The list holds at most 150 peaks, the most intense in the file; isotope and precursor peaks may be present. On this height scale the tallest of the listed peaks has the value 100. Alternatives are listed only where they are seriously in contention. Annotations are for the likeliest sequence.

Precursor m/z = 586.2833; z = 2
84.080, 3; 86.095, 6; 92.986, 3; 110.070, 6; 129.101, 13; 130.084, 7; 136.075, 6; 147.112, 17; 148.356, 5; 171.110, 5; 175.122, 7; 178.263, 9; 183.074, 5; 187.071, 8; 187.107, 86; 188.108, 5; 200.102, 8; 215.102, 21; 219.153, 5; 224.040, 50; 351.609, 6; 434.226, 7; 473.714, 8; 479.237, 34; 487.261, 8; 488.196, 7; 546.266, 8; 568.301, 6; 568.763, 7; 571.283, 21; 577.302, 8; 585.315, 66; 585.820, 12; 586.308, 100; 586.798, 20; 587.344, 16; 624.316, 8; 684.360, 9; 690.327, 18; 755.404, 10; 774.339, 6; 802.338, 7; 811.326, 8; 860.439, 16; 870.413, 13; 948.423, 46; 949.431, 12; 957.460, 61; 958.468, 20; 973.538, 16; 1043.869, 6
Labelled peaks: immonium K-NH3 84.080; immonium L/I 86.095; immonium H 110.070; y1-H2O 129.101; y1-NH3 130.084; y1 147.112; internal-DA 187.071; a2 187.107; a2 M+1 188.108; b2 215.102; y4 434.226; y9^2 479.237; b5 488.196; y5 571.283; y6 684.360; y7 755.404; y8 870.413; y9 957.460; y9 M+1 958.468
Assignment: DVSDAIHSAEK
ID confidence: 99%
Could also be: none found
Modifications: none
Formula: C48H78N14O20
Bonds covered: 7 of 10
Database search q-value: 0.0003
Measured neutral mass: 1170.552 Da
Stretches of unproven order: D1-V2, S8-E10

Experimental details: Experimental condition: organism: Saccharomyces cerevisiae. The peptides come from proteins digested with trypsin. Tandem mass spectra were obtained by HCD.